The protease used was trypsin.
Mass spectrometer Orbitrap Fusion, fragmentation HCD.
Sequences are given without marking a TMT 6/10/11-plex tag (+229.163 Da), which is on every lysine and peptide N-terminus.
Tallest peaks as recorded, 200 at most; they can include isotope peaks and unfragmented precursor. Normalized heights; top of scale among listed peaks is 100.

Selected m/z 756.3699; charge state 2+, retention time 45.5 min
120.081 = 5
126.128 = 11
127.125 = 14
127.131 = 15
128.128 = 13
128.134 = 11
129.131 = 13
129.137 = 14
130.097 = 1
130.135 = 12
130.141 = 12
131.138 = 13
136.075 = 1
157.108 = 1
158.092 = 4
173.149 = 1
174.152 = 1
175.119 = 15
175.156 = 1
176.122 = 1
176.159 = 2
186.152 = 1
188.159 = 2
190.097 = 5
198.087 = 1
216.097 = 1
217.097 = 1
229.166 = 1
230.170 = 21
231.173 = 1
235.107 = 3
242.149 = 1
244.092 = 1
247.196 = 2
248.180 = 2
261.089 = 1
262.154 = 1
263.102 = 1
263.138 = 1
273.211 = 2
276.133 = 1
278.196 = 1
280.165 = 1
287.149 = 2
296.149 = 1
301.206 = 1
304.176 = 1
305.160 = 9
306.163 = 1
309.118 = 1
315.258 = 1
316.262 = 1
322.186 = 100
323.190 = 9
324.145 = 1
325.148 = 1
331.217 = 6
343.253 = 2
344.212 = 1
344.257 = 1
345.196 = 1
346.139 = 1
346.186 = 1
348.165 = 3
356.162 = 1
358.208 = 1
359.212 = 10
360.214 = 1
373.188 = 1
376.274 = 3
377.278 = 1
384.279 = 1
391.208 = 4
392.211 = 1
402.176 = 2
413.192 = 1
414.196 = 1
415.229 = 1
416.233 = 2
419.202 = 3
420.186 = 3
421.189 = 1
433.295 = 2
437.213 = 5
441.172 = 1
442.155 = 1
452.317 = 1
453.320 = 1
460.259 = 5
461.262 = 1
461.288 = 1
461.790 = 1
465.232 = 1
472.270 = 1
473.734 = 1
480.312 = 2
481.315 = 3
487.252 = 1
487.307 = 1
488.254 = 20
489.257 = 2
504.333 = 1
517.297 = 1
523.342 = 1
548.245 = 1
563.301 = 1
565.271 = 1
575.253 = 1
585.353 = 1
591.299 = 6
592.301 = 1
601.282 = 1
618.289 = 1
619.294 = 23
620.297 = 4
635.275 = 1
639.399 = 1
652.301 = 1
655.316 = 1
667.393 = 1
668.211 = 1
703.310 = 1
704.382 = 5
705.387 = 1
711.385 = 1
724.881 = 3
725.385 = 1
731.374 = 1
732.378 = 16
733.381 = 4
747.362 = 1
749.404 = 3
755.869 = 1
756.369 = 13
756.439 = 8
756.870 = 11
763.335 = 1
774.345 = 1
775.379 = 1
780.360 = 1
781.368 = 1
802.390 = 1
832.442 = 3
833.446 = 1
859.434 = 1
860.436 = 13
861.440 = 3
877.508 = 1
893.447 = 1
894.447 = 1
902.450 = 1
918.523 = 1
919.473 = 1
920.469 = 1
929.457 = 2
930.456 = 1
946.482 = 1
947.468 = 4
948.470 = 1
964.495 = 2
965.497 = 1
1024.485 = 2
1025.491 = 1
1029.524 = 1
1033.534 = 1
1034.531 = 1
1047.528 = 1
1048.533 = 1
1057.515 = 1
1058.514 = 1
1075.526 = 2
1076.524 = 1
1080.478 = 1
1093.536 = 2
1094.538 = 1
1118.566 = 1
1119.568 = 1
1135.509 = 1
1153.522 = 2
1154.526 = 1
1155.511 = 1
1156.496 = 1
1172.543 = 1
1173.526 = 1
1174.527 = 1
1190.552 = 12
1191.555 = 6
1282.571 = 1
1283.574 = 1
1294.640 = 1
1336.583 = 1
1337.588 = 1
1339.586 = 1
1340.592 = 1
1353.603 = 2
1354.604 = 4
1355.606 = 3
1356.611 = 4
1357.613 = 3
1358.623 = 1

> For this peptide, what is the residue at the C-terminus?
R = arginine.

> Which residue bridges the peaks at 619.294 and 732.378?
Observed 113.084, residue mass 113.084, matched to leucine or isoleucine (L/I).

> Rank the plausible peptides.
1. EEMLQSQDFR 99%

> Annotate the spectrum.
immonium F at 120.08 | reporter ion at 126.13 | reporter ion at 127.13 | reporter ion at 127.13 | reporter ion at 128.13 | reporter ion at 128.13 | reporter ion at 129.13 | reporter ion at 129.14 | reporter ion at 130.14 | reporter ion at 130.14 | reporter ion at 131.14 | y1-H2O at 157.11 | y1-NH3 at 158.09 | y1 at 175.12 | y1 13C at 176.12 | internal QS-H2O at 198.09 | internal QS at 216.10 | tag ion at 230.17 | tag ion 13C at 231.17 | internal DF-CO at 235.11 | internal LQ at 242.15 | internal QD at 244.09 | internal EM at 261.09 | internal DF at 263.10 | y2-H2O at 304.18 | y2-NH3 at 305.16 | y2-NH3 13C at 306.16 | y2 at 322.19 | y2 13C at 323.19 | a1 at 331.22 | b1 at 359.21 | b1 13C at 360.21 | internal MLQ at 373.19 | y3-H2O at 419.20 | y3-NH3 at 420.19 | y3-NH3 13C at 421.19 | y3 at 437.21 | a2 at 460.26 | a2 13C at 461.26 | b2 at 488.25 | b2 13C at 489.26 | y4-NH3 at 548.25 | y4 at 565.27 | a3 at 591.30 | a3 13C at 592.30 | b3-H2O at 601.28 | b3 at 619.29 | b3 13C at 620.30 | y5-NH3 at 635.28 | y5 at 652.30 | a4 at 704.38 | a4 13C at 705.39 | b4 at 732.38 | b4 13C at 733.38 | parent-H2O++ at 747.36 | parent++ at 756.37 | parent++ 13C at 756.87 | y6-NH3 at 763.34 | y6 at 780.36 | y6 13C at 781.37 | a5 at 832.44 | a5 13C at 833.45 | b5 at 860.44 | b5 13C at 861.44 | y7 at 893.45 | y7 13C at 894.45 | a6 at 919.47 | a6 13C at 920.47 | b6-H2O at 929.46 | b6-H2O 13C at 930.46 | b6 at 947.47 | b6 13C at 948.47 | y8 at 1024.49 | y8 13C at 1025.49 | a7 at 1047.53 | a7 13C at 1048.53 | b7-H2O at 1057.52 | b7-H2O 13C at 1058.51 | b7 at 1075.53 | b7 13C at 1076.52 | y9-H2O at 1135.51 | y9 at 1153.52 | y9 13C at 1154.53 | b8-H2O at 1172.54 | b8-NH3 at 1173.53 | b8-NH3 13C at 1174.53 | b8 at 1190.55 | b8 13C at 1191.56

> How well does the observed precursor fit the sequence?
That is an error of -2.4 ppm, since the calculated m/z is 756.3717.

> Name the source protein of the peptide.
Alpha-actinin, sarcomeric (Actn, P18091), residues 446 to 455.

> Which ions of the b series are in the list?
b1, b2, b3, b4, b5, b6, b7 and b8.

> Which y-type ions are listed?
y1, y2, y3, y4, y5, y6, y7, y8 and y9.